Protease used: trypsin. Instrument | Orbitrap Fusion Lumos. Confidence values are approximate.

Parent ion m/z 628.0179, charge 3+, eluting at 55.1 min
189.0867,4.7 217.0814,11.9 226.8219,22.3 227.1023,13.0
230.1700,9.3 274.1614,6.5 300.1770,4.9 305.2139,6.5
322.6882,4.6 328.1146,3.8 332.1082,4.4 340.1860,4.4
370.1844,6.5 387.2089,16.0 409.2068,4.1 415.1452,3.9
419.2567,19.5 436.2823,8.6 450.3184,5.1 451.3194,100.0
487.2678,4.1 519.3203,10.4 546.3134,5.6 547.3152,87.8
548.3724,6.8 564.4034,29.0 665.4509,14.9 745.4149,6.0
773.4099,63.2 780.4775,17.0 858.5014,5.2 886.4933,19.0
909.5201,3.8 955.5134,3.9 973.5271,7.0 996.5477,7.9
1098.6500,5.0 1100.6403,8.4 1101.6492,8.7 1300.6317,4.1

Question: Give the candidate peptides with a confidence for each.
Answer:
* [+304.2071]-NQPELSEDTIK[+304.2071] (0.99)

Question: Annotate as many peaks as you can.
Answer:
internal-SE-CO 189.0867
internal-SE 217.0814
internal-PE 227.1023
cleaved tag 305.2139
internal-SED 332.1082
internal-PEL 340.1860
b1 419.2567
y1 451.3194
a2 519.3203
y7-H2O 2+ 546.3134
b2 547.3152
y2 564.4034
y3 665.4509
a4 745.4149
b4 773.4099
y4 780.4775
a5 858.5014
b5 886.4933
y5 909.5201
b6-H2O 955.5134
b6 973.5271
y6 996.5477
b9-H2O 1300.6317

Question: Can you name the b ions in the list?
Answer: b1, b2, b4, b5 and b6.

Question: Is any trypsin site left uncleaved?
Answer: None.

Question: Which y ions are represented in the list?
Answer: y1, y2, y3, y4, y5 and y6.

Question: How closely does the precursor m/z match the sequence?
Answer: The calculated m/z equals 628.0186; accordingly, the error equals -1.2 ppm.